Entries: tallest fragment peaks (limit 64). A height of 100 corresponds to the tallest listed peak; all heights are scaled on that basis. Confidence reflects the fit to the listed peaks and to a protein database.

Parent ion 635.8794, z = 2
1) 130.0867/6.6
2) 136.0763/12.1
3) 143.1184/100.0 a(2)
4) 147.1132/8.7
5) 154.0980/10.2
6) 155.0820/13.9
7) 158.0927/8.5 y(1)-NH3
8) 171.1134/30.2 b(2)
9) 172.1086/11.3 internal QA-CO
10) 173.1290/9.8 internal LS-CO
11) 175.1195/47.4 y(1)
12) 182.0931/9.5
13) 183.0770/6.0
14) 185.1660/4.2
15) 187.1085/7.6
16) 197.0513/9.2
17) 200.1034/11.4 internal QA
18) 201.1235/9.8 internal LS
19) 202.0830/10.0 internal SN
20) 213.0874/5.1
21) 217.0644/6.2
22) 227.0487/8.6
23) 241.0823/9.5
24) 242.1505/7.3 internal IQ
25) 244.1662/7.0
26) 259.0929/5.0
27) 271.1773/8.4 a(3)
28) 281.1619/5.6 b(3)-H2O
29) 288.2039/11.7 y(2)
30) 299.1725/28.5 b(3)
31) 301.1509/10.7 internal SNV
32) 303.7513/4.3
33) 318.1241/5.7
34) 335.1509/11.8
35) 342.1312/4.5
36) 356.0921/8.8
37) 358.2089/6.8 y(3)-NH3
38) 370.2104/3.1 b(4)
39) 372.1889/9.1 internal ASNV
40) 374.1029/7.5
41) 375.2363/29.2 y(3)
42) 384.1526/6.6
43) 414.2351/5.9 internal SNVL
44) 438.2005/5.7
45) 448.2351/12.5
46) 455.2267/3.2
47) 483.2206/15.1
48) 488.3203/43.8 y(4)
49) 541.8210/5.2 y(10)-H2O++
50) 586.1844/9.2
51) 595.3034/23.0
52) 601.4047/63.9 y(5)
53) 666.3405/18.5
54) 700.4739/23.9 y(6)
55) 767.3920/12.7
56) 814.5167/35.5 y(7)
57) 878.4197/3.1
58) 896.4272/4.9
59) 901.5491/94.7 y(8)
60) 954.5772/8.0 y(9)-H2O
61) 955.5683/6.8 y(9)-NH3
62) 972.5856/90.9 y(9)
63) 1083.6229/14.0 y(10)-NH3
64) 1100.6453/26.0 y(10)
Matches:
#1 GIQASNVLLSLR	confident, 99%
Molecular formula: C55H99N17O17; Precursor mass error: +3.0 ppm; Explained intensity: 73%; Backbone bonds with an ion: 10 of 11; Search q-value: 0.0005; Taxon: Equus caballus; Precursor neutral mass: 1269.744 Da

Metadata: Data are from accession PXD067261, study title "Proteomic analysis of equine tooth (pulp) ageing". This one is from Equus caballus. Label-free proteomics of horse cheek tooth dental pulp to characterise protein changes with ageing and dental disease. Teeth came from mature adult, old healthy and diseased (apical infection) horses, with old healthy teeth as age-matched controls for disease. Experimental condition: material: dental pulp of cheek tooth; extract: guanidine hydrochloride extract. The peptides result from digestion with trypsin. Data were collected on Q Exactive HF.